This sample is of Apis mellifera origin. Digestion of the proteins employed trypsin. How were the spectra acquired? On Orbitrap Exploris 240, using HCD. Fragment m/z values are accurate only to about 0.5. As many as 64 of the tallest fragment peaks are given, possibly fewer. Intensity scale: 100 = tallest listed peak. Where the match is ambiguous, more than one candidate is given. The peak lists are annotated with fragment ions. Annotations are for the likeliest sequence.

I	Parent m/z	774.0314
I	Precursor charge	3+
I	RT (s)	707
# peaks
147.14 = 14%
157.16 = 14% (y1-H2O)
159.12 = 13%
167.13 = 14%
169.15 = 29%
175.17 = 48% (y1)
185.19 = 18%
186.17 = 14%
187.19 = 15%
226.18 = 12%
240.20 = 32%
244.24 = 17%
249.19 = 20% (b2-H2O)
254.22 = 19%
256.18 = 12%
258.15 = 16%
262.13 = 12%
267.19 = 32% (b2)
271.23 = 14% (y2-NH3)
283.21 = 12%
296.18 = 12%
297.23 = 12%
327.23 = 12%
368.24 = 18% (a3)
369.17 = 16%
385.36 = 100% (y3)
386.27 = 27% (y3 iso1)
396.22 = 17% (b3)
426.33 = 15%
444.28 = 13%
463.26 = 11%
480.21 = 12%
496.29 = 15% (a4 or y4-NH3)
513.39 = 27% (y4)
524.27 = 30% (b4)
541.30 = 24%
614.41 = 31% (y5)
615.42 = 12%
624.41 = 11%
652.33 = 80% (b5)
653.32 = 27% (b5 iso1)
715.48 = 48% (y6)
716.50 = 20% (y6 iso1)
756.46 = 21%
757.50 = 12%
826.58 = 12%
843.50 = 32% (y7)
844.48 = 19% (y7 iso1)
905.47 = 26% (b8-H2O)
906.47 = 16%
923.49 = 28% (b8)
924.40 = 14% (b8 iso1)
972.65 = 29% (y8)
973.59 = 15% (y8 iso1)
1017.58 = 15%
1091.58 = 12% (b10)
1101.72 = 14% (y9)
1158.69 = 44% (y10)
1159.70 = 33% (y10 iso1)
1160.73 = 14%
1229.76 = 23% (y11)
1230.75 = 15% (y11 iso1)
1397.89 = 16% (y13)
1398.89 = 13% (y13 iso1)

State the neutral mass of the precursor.
Neutral mass: 2319.072 Da; formula: (m/z − 1.00728) × 3.

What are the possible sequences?
* HEEQQPSSPAAGEEQTTQPIR	99%